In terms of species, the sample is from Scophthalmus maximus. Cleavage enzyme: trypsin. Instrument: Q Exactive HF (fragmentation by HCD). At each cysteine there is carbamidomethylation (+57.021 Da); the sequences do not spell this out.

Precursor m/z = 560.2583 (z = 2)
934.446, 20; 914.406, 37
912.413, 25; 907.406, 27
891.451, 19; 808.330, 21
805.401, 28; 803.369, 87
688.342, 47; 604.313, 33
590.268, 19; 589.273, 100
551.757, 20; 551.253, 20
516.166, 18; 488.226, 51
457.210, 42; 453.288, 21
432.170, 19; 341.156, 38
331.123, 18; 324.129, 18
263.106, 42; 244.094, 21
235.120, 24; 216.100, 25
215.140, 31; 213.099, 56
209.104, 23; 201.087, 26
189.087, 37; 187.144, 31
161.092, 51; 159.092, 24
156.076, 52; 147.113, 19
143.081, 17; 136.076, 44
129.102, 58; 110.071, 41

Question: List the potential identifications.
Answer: TSQDVTFQGH [99%]

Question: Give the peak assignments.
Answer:
110.071,Imm-H
156.076,y1
161.092,a2
189.087,b2
213.099,y2
216.100,int SQ
244.094,int QD
324.129,y3-17
331.123,int SQD
341.156,y3
432.170,b4
457.210,y8-18^2
488.226,y4
551.253,prec-18^2
551.757,prec-18^2+i
589.273,y5
688.342,y6
803.369,y7
914.406,y8-17

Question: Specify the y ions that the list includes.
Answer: y1, y2, y3, y4, y5, y6 and y7.

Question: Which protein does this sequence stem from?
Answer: Putative cytochrome P450 2K4-like (SMAX5B_000077, A0A2U9CUV9), residues 363 to 372; it is shared, with other genes numbering 4.

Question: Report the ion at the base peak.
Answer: Identity of m/z 589.273: y5 - the last 5 residues (TFQGH), charge 1+.